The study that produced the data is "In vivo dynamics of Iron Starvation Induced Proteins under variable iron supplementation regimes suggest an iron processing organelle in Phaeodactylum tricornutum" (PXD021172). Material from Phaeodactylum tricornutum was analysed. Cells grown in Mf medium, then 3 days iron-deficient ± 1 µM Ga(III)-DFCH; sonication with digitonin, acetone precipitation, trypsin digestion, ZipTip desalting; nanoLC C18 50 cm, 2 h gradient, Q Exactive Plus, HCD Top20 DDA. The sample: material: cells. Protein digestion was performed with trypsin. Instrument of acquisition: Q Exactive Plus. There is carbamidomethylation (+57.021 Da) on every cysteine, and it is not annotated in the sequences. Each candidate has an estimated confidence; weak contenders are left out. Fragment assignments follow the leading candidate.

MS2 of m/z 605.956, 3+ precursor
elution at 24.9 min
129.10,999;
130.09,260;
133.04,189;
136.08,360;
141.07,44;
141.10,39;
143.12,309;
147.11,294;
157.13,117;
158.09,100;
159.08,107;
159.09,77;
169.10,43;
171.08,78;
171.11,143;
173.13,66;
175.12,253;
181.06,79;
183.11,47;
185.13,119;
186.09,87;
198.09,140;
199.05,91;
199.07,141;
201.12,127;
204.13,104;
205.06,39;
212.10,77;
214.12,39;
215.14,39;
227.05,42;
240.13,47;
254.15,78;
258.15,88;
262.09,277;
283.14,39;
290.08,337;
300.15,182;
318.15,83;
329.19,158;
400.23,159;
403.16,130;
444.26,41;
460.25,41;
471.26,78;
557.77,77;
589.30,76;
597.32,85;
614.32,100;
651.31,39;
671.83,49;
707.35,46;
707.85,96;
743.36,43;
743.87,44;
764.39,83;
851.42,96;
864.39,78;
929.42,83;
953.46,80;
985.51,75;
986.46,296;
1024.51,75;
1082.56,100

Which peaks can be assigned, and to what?
147.11 is y1, 460.25 is y4, 589.30 is y5, 929.42 is y9, 986.46 is y10, 557.77 is y11²⁺, 614.32 is y12²⁺, 671.83 is y13²⁺, 707.35 is y14²⁺, 290.08 is b2, 403.16 is b3, 129.10 is y1-H2O, 130.09 is y1-NH3, 258.15 is y2-NH3, 133.04 is a1, 262.09 is a2, 212.10 is int. GGP, 300.15 is int. LAD

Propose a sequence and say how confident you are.
CELADLKGGGPEENAQK - almost certain